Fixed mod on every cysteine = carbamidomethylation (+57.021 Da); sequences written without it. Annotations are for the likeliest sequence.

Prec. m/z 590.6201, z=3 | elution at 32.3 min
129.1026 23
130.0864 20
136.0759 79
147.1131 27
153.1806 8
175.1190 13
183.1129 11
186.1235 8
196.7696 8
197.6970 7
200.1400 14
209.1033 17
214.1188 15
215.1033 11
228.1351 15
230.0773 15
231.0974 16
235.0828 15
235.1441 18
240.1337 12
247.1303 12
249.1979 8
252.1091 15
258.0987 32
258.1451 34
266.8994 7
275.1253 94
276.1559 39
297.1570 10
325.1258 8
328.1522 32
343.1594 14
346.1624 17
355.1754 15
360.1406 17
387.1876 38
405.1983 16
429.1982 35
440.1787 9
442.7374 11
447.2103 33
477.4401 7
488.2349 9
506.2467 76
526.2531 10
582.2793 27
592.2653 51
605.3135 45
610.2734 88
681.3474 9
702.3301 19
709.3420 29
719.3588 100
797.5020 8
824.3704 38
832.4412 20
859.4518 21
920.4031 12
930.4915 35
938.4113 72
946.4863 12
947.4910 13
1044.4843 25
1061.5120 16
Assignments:
y_1-H2O+	129.10
y_1-NH3+	130.09
imm Y	136.08
y_1+	147.11
internal NV-CO	186.12
internal NL-CO	200.14
internal HA	209.10
internal NV	214.12
b_4-H2O++	215.10
internal NL	228.14
internal N[Deamidated]N	230.08
internal TE	231.10
a_2+	247.13
y_2-H2O+	258.15
b_2+	275.13
y_2+	276.16
b_3-H2O+	328.15
internal N[Deamidated]NL	343.16
b_3+	346.16
b_6++	355.18
internal TEE	360.14
y_3-H2O+	387.19
y_3+	405.20
b_4-H2O+	429.20
b_4+	447.21
y_4-H2O+	488.23
y_4+	506.25
b_9++	526.25
a_5+	582.28
b_5-H2O+	592.27
y_5+	605.31
b_5+	610.27
a_6+	681.35
y_6-NH3+	702.33
b_6+	709.34
y_6+	719.36
b_7+	824.37
y_7+	832.44
b_8-H2O+	920.40
b_8+	938.41
y_8+	946.49
y_8+ iso1	947.49
y_9-NH3+	1044.48
y_9+	1061.51
Putative peptide: HHATYVN[Deamidated]NLNVTEEK
Probability correct: 98%
Other contenders: -
Theoretical neutral mass: 1768.8380 Da; Share of listed intensity explained: 83%; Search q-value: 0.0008

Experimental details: Sample: Dicentrarchus labrax. European seabass juveniles were fed plant-based diets with four dietary methionine levels (0.77%, 1%, 1.36% and 1.66% w/w; 1% is the reference diet) for 85 days in triplicate tanks. Liver proteomes of three fish per tank (nine per diet) were compared by label-free shotgun proteomics to assess the hepatic response to methionine supplementation. Recorded for this sample: material: liver; time: 85 days of feeding. The sample was digested using trypsin. The mass spectrometer was Q Exactive.